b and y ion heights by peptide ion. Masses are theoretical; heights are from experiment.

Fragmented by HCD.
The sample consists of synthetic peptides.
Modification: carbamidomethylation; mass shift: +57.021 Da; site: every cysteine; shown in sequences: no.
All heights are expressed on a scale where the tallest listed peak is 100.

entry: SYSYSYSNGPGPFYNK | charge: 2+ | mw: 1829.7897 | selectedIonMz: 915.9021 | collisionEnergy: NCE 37
147.1128,12% y1
251.1026,100% b2
261.1557,35% y2
338.1347,44% b3
424.2191,26% y3
501.1980,2% b4
571.2875,5% y4
588.2300,2% b5
668.3402,25% y5
725.3617,13% y6
822.4145,34% y7
879.4359,28% y8
952.3683,1% b8
993.4789,7% y9
1080.5109,13% y10
1243.5742,5% y11
1330.6062,4% y12
1580.7015,2% y14

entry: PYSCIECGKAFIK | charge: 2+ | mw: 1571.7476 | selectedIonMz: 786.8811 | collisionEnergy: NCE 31
147.1128,47% y1
260.1969,28% y2
261.1234,71% b2
348.1554,50% b3
407.2653,27% y3
478.3024,32% y4
508.1860,27% b4
656.8231,54% y11²⁺
738.3547,30% y12²⁺
750.3127,20% b6
952.4921,71% y8
1065.5762,42% y9
1225.6068,39% y10
1312.6388,100% y11
1475.7021,25% y12

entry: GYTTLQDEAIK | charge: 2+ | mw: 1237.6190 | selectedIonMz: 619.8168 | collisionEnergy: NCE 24
147.1128,37% y1
221.0921,69% b2
260.1969,11% y2
322.1397,48% b3
331.2340,12% y3
352.1847,1% y6²⁺
408.7267,13% y7²⁺
423.1874,8% b4
459.2505,10% y8²⁺
460.2766,14% y4
509.7744,81% y9²⁺
536.2715,11% b5
575.3035,36% y5
591.3060,4% y10²⁺
664.3301,3% b6
703.3621,100% y6
779.3570,1% b7
816.4462,78% y7
908.3996,1% b8
917.4938,77% y8
979.4367,3% b9
1018.5415,61% y9
1092.5208,4% b10

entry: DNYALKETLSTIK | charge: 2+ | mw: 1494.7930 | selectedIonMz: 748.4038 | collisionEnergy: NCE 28
147.1128,57% y1
230.0771,99% b2
260.1969,36% y2
361.2445,20% y3
393.1405,100% b3
448.2766,33% y4
460.2766,8% y8²⁺
464.1776,100% b4
468.2271,2% b8²⁺
516.8186,9% y9²⁺
524.7691,5% b9²⁺
552.3372,33% y10²⁺
561.3607,12% y5
568.2852,3% b10²⁺
577.2617,32% b5
618.8090,2% b11²⁺
633.8688,80% y11²⁺
662.4083,33% y6
690.8903,84% y12²⁺
705.3566,4% b6
791.4509,83% y7
834.3992,16% b7
919.5459,93% y8
935.4469,10% b8
1032.6299,66% y9
1048.5310,10% b9
1103.6670,48% y10
1135.5630,5% b10
1236.6107,7% b11
1266.7303,8% y11
1349.6947,3% b12

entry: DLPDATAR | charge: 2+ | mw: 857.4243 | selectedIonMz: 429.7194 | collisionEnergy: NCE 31
175.1190,10% y1
229.1183,7% b2
246.1561,3% y2
315.6639,97% y6²⁺
347.2037,11% y3
418.2408,77% y4
533.2678,100% y5
613.2828,5% b6
630.3206,96% y6